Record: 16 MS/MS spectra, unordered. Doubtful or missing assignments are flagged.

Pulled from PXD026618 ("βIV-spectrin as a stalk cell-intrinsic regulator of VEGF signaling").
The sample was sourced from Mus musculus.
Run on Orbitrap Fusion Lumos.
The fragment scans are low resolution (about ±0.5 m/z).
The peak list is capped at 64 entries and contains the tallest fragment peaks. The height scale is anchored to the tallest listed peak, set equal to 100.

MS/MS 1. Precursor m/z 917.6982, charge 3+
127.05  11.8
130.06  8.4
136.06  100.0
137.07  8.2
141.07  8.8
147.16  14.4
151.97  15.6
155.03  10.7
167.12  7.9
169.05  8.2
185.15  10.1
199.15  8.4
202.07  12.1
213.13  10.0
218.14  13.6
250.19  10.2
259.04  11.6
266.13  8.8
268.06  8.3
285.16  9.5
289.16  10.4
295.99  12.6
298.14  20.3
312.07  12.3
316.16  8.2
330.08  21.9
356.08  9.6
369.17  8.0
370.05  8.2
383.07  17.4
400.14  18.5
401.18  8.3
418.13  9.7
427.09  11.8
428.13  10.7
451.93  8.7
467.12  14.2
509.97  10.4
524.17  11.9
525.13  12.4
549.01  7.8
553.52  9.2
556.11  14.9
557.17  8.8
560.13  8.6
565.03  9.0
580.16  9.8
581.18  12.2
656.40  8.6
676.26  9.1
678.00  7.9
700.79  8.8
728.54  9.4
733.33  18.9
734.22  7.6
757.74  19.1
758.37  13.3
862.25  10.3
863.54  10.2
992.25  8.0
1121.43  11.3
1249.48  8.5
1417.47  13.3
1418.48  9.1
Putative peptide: unidentified

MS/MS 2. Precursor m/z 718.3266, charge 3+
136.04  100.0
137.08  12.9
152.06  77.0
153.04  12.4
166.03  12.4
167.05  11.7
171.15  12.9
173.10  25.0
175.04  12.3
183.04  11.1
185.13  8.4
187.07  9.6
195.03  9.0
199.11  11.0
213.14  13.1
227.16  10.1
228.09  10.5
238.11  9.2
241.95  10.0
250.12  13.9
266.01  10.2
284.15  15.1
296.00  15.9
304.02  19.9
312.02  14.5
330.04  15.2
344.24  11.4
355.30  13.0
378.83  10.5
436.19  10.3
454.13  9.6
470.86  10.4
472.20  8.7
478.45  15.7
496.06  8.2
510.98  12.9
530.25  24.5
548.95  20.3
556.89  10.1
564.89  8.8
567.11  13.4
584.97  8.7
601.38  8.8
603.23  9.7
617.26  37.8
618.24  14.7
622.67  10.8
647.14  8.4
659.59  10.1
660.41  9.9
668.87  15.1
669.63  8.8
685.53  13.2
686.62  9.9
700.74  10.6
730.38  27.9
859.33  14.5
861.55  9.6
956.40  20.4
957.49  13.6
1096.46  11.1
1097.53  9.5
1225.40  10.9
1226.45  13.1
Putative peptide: ETASTLVQEAS(+79.97)PELSPEER
Confidence: strong
Intensity explained: 25%
Peak labels: [(175.04, "y(1)"), (304.02, "y(2)"), (472.20, "b(5)-H2O"), (530.25, "y(4)"), (548.95, "y(10)-H3PO4^2"), (603.23, "b(6)"), (617.26, "y(5)"), (618.24, "y(5) iso1"), (730.38, "y(6)"), (859.33, "y(7)"), (956.40, "y(8)"), (957.49, "y(8) iso1"), (1096.46, "y(10)-H3PO4"), (1097.53, "y(10)-H3PO4 iso1")]

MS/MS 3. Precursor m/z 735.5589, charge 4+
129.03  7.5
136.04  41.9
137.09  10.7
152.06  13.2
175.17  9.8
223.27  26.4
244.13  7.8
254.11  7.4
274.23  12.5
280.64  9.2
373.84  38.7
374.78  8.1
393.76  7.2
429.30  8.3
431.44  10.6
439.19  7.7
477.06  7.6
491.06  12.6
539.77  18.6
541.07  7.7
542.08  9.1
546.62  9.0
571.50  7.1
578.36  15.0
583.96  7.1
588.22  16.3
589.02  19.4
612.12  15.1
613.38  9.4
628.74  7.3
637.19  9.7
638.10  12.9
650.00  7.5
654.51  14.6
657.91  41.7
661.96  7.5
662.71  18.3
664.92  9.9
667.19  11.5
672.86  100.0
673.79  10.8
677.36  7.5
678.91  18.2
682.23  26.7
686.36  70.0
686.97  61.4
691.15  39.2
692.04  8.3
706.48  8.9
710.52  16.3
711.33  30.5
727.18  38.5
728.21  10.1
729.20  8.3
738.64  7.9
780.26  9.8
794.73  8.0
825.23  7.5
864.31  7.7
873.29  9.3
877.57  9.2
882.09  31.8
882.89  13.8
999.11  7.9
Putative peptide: DGAERES(+79.97)PRPPAAAEAPAGS(+79.97)DGEDGGRR selected as M+1
Confidence: very strong
Intensity explained: 20%
Peak labels: [(175.17, "y(1)"), (223.27, "y(4)^2"), (244.13, "b(3)"), (280.64, "y(5)^2"), (373.84, "y(7)^2"), (431.44, "y(8)^2"), (491.06, "b(9)-H3PO4^2"), (588.22, "b(10)^2 or b(11)-H3PO4^2"), (727.18, "y(14)^2 or b(7)-H3PO4"), (794.73, "b(16)-H3PO4^2"), (825.23, "b(7)"), (882.09, "y(19)-H3PO4^2 or y(18)^2")]

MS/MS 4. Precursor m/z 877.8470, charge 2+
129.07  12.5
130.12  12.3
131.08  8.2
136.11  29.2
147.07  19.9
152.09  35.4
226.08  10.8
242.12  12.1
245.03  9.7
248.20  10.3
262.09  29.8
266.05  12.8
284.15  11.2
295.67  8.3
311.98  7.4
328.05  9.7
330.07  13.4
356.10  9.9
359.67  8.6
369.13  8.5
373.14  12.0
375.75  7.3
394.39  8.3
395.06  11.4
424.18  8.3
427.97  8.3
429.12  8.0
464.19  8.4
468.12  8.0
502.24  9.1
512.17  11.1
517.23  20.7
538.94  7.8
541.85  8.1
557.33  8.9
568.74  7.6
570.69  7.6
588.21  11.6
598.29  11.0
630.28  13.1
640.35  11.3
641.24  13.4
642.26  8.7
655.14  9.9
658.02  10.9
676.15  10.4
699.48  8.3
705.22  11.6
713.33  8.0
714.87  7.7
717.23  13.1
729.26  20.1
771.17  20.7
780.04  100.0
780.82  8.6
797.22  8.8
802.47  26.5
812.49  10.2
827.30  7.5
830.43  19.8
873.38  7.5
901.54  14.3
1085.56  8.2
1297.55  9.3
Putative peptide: RASSDLSIAS(+79.97)S(+79.97)EEDK
Confidence: very strong
Intensity explained: 22%
Peak labels: [(129.07, "a(1) or y(1)-H2O"), (147.07, "y(1)"), (262.09, "y(2)"), (373.14, "y(3)-H2O"), (517.23, "b(5)"), (570.69, "y(10)-H3PO4^2"), (630.28, "b(6)"), (717.23, "b(7)"), (812.49, "b(8)-H2O"), (827.30, "y(7)-H3PO4"), (830.43, "b(8)"), (873.38, "a(9)"), (901.54, "b(9)")]

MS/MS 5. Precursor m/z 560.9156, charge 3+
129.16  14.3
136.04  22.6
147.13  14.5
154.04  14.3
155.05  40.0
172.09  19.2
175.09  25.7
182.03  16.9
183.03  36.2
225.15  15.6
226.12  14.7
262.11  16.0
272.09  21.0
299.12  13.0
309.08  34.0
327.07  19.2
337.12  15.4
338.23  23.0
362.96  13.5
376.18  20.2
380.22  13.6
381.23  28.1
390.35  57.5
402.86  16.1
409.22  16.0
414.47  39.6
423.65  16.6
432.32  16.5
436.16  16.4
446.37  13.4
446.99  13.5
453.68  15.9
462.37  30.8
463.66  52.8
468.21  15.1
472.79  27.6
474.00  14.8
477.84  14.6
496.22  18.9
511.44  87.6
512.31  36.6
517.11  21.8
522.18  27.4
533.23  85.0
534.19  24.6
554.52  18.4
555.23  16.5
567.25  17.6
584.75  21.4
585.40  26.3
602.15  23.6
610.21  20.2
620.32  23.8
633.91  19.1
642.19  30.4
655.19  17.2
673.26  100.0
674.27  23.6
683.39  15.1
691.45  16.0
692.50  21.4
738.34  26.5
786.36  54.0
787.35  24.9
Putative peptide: QAGSASASHLAS(+79.97)PSSSR
Confidence: very strong
Intensity explained: 29%
Peak labels: [(172.09, "a(2)"), (175.09, "y(1)"), (262.11, "y(2)"), (390.35, "b(9)-H2O^2 or y(12)-H3PO4^3"), (436.16, "y(4)"), (511.44, "y(9)^2"), (533.23, "y(5)"), (534.19, "y(5) iso1"), (633.91, "y(12)^2"), (673.26, "y(7)-H3PO4"), (674.27, "y(7)-H3PO4 iso1")]

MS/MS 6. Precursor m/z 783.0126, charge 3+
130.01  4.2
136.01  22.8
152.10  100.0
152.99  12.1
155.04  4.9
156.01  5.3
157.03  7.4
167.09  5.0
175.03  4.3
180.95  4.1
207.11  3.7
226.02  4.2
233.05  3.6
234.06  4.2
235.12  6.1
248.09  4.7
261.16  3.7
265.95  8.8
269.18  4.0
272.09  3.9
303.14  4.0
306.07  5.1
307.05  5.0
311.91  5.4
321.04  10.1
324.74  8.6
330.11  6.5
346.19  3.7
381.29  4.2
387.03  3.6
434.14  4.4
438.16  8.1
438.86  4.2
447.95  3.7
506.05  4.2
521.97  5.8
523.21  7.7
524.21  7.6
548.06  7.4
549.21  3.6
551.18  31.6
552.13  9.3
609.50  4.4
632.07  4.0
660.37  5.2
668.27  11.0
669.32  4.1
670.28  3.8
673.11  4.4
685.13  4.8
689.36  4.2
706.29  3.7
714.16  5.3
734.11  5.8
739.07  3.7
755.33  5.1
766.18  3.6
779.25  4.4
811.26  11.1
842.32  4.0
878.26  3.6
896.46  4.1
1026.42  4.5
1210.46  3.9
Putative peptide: HQDGLPYIDDS(+79.97)PSSSPHLSSK
Confidence: strong
Intensity explained: 36%
Peak labels: [(130.01, "y(1)-NH3"), (136.01, "immonium Y"), (234.06, "y(2)"), (248.09, "b(2)-H2O"), (265.95, "b(2)"), (303.14, "y(3)-H2O"), (321.04, "y(3)"), (324.74, "b(6)^2"), (434.14, "y(4)"), (438.16, "b(4)"), (523.21, "a(5)"), (551.18, "b(5)"), (552.13, "b(5) iso1"), (668.27, "y(6)"), (669.32, "y(6) iso1"), (755.33, "y(7)"), (811.26, "b(7)"), (842.32, "y(8)"), (1026.42, "y(10)"), (1210.46, "y(12)-H3PO4")]

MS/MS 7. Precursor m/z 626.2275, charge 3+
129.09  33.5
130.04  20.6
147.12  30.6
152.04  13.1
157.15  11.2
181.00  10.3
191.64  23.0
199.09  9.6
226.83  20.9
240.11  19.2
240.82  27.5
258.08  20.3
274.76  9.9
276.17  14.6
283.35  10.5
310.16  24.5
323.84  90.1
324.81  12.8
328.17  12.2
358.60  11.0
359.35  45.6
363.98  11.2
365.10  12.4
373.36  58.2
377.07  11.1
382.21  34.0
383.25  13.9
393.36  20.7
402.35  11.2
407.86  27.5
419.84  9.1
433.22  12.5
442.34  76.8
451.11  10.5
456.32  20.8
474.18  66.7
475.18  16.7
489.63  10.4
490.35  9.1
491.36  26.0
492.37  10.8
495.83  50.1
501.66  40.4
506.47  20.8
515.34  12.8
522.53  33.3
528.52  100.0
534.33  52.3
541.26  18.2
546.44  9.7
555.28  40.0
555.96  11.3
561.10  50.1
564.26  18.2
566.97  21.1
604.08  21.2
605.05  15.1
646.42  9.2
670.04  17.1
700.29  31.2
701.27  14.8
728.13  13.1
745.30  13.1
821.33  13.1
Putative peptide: RRS(+79.97)PS(+79.97)VS(+79.97)S(+79.97)PEPTEK
Confidence: very strong
Intensity explained: 31%
Peak labels: [(129.09, "a(1) or y(1)-H2O"), (147.12, "y(1)"), (157.15, "b(2)^2"), (191.64, "b(3)-H3PO4^2"), (240.11, "b(4)-H3PO4^2"), (258.08, "y(2)-H2O"), (276.17, "y(2)"), (323.84, "b(5)-H3PO4^2"), (373.36, "b(6)-H3PO4^2"), (377.07, "y(3)"), (382.21, "b(3)-H3PO4"), (474.18, "y(4)"), (475.18, "y(4) iso1"), (700.29, "y(6)"), (701.27, "y(6) iso1"), (745.30, "b(6)-H3PO4")]

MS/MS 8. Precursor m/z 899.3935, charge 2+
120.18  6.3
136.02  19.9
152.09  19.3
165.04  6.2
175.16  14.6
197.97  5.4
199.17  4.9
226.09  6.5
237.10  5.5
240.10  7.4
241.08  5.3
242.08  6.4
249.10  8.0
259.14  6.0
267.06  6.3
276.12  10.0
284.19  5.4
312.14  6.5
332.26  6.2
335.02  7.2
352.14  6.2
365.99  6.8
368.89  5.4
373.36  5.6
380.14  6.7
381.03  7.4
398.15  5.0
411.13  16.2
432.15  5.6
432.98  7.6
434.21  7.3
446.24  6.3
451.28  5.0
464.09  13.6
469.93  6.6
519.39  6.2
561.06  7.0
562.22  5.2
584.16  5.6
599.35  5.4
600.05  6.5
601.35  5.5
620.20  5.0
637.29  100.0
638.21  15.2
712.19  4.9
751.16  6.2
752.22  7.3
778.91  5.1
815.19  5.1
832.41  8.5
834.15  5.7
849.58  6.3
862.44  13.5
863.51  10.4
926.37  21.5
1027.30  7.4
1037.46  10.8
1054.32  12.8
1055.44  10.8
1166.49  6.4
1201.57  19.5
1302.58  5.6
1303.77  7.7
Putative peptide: QS(+79.97)SLTFQSSDPEHVR
Confidence: weak
Other possibilities: QSS(+79.97)LTFQSSDPEHVR (very weak)
Peak labels (top candidate): [(120.18, "immonium F"), (175.16, "y(1)"), (197.97, "b(2)-H3PO4"), (365.99, "b(3)-NH3"), (398.15, "b(4)-H3PO4"), (411.13, "y(3)"), (464.09, "y(8)^2"), (601.35, "y(10)^2"), (620.20, "y(5)-NH3"), (637.29, "y(5)"), (638.21, "y(5) iso1"), (752.22, "y(6)"), (926.37, "y(8)"), (1037.46, "y(9)-NH3"), (1054.32, "y(9)"), (1055.44, "y(9) iso1"), (1201.57, "y(10)"), (1302.58, "y(11)")]

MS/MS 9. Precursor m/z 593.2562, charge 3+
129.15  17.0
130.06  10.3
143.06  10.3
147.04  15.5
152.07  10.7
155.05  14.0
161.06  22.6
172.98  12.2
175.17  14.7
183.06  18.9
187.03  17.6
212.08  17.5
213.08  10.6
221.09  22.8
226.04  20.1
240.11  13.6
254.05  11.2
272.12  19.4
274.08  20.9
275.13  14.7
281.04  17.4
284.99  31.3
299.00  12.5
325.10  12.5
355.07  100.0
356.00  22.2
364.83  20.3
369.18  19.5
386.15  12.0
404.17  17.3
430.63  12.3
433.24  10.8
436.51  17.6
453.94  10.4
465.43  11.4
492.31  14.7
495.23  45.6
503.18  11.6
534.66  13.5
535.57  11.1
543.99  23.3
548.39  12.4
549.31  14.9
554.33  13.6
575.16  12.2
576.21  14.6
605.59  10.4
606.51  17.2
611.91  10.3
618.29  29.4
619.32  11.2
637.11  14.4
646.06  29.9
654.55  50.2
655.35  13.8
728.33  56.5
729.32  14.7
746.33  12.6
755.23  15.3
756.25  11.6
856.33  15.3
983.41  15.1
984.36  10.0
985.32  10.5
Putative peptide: TSS(+79.97)DPNLNNHSQEVR
Confidence: moderate
Other possibilities: TS(+79.97)SDPNLNNHSQEVR (very weak); T(+79.97)SSDPNLNNHSQEVR (very weak)
Peak labels (top candidate): [(161.06, "a(2)"), (175.17, "y(1)"), (274.08, "y(2)"), (386.15, "y(3)-NH3"), (492.31, "y(8)^2"), (575.16, "b(11)-H3PO4^2"), (618.29, "y(5)"), (619.32, "y(5) iso1"), (654.55, "y(11)^2"), (755.23, "y(6)"), (983.41, "y(8)"), (984.36, "y(8) iso1")]

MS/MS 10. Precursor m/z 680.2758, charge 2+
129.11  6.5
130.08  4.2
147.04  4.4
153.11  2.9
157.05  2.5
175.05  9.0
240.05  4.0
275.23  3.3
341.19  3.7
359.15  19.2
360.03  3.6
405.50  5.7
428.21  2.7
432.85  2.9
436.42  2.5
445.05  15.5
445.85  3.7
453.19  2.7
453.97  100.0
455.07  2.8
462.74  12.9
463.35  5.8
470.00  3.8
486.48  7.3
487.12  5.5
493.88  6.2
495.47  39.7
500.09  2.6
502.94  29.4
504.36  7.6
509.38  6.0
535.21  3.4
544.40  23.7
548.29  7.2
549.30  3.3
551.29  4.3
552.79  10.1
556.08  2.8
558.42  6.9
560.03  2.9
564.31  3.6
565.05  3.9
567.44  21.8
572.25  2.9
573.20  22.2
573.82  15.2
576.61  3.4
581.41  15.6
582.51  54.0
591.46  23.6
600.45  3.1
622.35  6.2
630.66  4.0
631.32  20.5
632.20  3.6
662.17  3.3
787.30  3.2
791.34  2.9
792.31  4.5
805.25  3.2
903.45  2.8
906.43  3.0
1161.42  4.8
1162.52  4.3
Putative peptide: S(+79.97)STPPRQS(+79.97)PSR
Confidence: weak
Other possibilities: SS(+79.97)TPPRQS(+79.97)PSR (weak)
Peak labels (top candidate): [(157.05, "b(2)-H3PO4"), (175.05, "y(1)"), (341.19, "y(3)-H2O"), (359.15, "y(3)"), (360.03, "y(3) iso1"), (428.21, "y(4)-H3PO4"), (453.19, "b(4)"), (453.97, "y(8)-H3PO4^2 or y(7)^2"), (502.94, "y(8)^2"), (544.40, "b(10)-H3PO4^2 or y(9)-H2O^2"), (631.32, "parent-H3PO4^2"), (792.31, "y(6)-H2O"), (903.45, "b(8)-H3PO4"), (906.43, "y(8)-H3PO4")]

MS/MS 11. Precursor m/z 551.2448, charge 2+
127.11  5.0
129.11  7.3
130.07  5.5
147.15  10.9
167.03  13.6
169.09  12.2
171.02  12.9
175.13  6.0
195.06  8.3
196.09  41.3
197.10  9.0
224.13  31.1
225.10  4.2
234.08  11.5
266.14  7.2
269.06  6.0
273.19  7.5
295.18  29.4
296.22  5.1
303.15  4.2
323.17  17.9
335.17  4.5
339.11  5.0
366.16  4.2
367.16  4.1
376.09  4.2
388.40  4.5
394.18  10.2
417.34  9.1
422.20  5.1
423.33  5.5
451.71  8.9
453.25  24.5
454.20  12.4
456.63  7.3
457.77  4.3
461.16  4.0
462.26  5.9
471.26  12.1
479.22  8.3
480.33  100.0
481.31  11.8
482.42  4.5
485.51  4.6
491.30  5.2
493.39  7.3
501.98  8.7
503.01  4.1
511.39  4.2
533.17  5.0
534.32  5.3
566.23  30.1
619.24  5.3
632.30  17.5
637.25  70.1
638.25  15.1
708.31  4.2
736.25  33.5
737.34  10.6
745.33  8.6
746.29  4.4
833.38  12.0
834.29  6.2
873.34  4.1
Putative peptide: TS(+79.97)PVASGSTSK
Confidence: strong
Intensity explained: 37%
Peak labels: [(129.11, "y(1)-H2O"), (147.15, "y(1)"), (171.02, "b(2)-H3PO4"), (234.08, "y(2)"), (269.06, "b(2)"), (335.17, "y(3)"), (366.16, "b(3)"), (367.16, "b(4)-H3PO4"), (417.34, "y(9)^2"), (422.20, "y(4)"), (451.71, "y(10)-H3PO4^2"), (461.16, "y(5)-H2O"), (462.26, "y(5)-NH3"), (479.22, "y(5)"), (566.23, "y(6)"), (619.24, "y(7)-H2O"), (637.25, "y(7)"), (638.25, "y(7) iso1"), (736.25, "y(8)"), (737.34, "y(8) iso1"), (833.38, "y(9)"), (834.29, "y(9) iso1")]

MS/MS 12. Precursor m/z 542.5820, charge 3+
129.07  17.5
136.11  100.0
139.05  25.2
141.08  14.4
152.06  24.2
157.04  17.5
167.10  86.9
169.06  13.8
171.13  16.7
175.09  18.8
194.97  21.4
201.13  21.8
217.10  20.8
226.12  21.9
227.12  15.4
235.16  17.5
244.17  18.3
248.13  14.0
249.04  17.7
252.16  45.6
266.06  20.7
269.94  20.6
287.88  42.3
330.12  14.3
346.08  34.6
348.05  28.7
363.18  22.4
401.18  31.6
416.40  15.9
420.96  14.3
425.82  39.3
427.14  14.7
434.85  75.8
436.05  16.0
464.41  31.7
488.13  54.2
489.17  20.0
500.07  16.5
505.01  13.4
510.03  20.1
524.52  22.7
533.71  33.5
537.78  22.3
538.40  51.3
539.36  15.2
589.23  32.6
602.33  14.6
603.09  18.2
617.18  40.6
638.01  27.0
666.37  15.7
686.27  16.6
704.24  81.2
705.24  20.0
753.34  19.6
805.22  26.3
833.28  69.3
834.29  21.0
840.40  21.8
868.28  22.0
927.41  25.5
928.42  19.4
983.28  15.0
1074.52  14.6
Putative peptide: SS(+79.97)PAEFSSSQHLLR
Confidence: strong
Other possibilities: S(+79.97)SPAEFSSSQHLLR (very weak)
Intensity explained: 28%
Peak labels (top candidate): [(157.04, "b(2)-H3PO4 or y(1)-H2O"), (175.09, "y(1)"), (201.13, "y(3)^2"), (287.88, "y(2)"), (401.18, "y(3)"), (420.96, "y(7)^2"), (425.82, "y(11)^3"), (464.41, "y(8)^2"), (510.03, "parent-H3PO4^3"), (537.78, "y(9)^2"), (538.40, "y(4)"), (539.36, "y(4) iso1"), (602.33, "y(10)^2"), (638.01, "y(11)^2"), (666.37, "y(5)"), (686.27, "y(12)^2"), (753.34, "y(6)"), (840.40, "y(7)"), (927.41, "y(8)"), (928.42, "y(8) iso1"), (1074.52, "y(9)")]

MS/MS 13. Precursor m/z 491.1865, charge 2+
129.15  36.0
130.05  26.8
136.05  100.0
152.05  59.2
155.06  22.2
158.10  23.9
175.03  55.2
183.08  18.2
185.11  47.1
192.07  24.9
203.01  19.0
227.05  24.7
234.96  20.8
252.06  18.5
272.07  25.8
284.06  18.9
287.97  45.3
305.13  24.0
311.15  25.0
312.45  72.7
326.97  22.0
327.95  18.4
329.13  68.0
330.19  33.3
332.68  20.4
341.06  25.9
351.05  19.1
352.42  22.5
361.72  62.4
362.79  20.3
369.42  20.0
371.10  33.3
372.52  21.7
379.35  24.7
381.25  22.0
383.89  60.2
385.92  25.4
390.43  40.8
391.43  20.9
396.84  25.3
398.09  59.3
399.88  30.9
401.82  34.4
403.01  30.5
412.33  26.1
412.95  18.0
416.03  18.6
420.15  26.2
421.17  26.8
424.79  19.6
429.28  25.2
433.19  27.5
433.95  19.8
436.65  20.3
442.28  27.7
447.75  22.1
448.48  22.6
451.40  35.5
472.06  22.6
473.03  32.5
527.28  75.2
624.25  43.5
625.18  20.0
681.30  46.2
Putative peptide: DSGPES(+79.97)PGR
Confidence: very strong
Intensity explained: 29%
Peak labels: [(158.10, "y(1)-NH3"), (175.03, "y(1) or a(2)"), (185.11, "b(2)-H2O"), (203.01, "b(2)"), (311.15, "y(3)-H2O"), (329.13, "y(3)"), (361.72, "y(6)^2"), (390.43, "y(7)^2"), (398.09, "y(4)-H3PO4"), (442.28, "parent-H3PO4^2"), (527.28, "y(5)-H3PO4"), (624.25, "y(6)-H3PO4"), (681.30, "y(7)-H3PO4")]

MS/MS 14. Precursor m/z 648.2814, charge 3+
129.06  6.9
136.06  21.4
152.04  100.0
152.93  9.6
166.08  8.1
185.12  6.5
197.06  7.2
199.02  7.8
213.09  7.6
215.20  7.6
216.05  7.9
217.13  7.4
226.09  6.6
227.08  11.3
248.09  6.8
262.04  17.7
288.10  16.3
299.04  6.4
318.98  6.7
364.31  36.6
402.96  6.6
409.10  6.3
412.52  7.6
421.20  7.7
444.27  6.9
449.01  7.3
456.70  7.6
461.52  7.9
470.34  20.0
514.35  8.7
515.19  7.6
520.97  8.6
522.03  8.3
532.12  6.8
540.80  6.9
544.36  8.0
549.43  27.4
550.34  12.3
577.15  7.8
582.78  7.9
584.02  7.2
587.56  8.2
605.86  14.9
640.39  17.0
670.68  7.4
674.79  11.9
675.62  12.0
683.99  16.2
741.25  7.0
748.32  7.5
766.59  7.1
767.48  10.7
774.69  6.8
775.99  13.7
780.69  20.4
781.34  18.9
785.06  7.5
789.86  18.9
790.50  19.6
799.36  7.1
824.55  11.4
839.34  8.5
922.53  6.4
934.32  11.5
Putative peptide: VPSDS(+79.97)S(+79.97)LGTPDGRPELR
Confidence: weak
Other possibilities: VPS(+79.97)DSS(+79.97)LGTPDGRPELR (very weak)
Peak labels (top candidate): [(197.06, "b(2)"), (288.10, "y(2)"), (364.31, "y(6)^2"), (470.34, "y(8)^2"), (514.35, "y(4)"), (520.97, "y(9)^2"), (549.43, "y(10)^2"), (605.86, "y(11)^2"), (640.39, "y(12)-H3PO4^2"), (748.32, "b(7)-H3PO4"), (781.34, "y(14)-H3PO4^2")]

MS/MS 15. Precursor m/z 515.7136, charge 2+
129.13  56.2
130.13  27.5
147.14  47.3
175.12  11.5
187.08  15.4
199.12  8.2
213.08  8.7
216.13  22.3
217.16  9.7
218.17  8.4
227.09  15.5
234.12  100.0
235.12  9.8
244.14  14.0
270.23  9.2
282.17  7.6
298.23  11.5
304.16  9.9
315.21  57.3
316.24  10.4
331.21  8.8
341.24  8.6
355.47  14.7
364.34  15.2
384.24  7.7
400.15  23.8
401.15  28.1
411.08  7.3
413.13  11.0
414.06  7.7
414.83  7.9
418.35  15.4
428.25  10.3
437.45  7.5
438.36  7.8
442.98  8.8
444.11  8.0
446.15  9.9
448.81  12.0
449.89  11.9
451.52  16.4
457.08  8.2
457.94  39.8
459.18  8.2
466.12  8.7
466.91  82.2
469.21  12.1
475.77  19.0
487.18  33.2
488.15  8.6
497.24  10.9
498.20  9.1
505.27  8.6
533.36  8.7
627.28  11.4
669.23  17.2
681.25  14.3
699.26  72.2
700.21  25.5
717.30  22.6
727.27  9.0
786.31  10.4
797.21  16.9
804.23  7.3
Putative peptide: SRSSS(+79.97)PDSK
Confidence: weak
Other possibilities: SRSS(+79.97)SPDSK (very weak); SRS(+79.97)SSPDSK (very weak)
Peak labels (top candidate): [(129.13, "y(1)-H2O"), (147.14, "y(1)"), (216.13, "a(2) or y(2)-H2O"), (227.09, "b(2)-NH3"), (234.12, "y(2)"), (244.14, "b(2)"), (331.21, "b(3)"), (400.15, "b(4)-H2O"), (401.15, "b(4)-NH3"), (428.25, "y(4)-H2O"), (446.15, "y(4)"), (466.91, "parent-H3PO4^2"), (487.18, "b(5)-H3PO4"), (488.15, "b(5)-H3PO4 iso1"), (699.26, "b(7)-H3PO4"), (700.21, "y(6)"), (786.31, "b(8)-H3PO4"), (797.21, "b(7)")]

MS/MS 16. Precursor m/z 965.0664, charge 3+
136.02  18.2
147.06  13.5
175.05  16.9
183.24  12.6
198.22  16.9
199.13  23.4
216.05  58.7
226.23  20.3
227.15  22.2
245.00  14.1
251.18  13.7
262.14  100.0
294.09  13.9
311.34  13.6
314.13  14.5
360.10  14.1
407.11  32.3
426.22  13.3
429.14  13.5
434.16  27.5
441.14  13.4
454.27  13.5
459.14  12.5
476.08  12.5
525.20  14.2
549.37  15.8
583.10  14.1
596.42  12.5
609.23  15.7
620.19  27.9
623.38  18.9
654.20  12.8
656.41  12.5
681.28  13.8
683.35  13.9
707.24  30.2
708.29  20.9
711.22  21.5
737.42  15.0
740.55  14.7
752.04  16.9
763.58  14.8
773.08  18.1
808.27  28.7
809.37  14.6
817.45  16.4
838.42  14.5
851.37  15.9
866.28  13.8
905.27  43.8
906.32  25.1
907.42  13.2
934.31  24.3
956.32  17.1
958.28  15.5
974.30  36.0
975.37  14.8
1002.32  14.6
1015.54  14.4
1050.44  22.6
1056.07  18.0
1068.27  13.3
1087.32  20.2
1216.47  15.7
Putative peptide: none found